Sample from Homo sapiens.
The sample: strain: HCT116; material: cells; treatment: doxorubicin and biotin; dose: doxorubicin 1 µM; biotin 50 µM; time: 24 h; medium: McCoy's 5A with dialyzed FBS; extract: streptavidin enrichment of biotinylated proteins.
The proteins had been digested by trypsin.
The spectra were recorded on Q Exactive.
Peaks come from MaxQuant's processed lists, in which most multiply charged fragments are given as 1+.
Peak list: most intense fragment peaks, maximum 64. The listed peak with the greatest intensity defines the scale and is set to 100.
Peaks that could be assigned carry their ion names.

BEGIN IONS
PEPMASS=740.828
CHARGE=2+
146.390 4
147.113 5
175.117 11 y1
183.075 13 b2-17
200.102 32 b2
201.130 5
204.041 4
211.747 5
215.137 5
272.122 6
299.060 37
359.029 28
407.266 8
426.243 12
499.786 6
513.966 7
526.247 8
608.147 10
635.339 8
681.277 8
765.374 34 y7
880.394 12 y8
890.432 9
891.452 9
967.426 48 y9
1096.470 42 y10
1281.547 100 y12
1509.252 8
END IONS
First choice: AQGQESDSSETSVR (90%)
Mods: none | Matched intensity: 60% | Protein: Histone-lysine N-methyltransferase 2A (KMT2A, Q03164) | Residues: 1051-1064 | Taxon: Homo sapiens | Residues the ladder does not order: A1-Q2, G3-Q4, S8-V13